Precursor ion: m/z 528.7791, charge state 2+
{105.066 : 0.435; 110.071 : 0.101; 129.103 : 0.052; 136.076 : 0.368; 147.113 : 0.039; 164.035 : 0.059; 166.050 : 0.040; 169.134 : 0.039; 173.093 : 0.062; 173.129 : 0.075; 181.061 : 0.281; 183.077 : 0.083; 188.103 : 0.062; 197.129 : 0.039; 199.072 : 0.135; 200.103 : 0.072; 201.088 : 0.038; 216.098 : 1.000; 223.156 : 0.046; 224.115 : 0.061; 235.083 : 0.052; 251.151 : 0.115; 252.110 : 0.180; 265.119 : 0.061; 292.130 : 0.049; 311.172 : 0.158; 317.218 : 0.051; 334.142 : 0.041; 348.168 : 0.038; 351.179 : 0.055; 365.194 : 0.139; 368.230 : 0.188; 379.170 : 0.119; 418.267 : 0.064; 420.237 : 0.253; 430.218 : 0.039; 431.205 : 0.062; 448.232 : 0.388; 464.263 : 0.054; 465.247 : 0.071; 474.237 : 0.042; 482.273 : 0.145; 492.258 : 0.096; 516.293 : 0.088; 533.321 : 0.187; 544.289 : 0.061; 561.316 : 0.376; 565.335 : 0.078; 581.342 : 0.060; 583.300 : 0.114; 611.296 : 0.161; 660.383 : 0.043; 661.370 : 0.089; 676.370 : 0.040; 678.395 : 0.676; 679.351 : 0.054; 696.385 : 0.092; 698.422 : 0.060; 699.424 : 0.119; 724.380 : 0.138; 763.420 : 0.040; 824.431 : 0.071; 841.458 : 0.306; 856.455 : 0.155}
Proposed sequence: SQYPVNHLV
Confidence: 0.99
Mods: none
Molecular formula: C48H73N13O14
Precursor mass error: +3.5 ppm
Explained intensity: 52%
Bonds covered: 5 of 8
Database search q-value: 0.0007
Protein's organism: Homo sapiens
Labelled peaks: {"110.071": "Imm-H", "136.076": "Imm-Y", "188.103": "a2", "199.072": "b2-NH3", "216.098": "b2", "311.172": "PVN internal", "351.179": "VNH internal", "365.194": "NHL internal", "368.230": "y3", "448.232": "PVNH internal", "464.263": "y4-H2O", "465.247": "y4-NH3", "474.237": "YPVN internal", "482.273": "y4", "561.316": "PVNHL internal", "581.342": "y5", "661.370": "y6-NH3", "678.395": "y6", "824.431": "y7-NH3", "841.458": "y7"}

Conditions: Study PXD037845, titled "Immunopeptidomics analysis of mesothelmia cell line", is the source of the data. The specimen is from Homo sapiens. Peptides analyzed as is, no protease digest. Analysis was carried out on Orbitrap Fusion.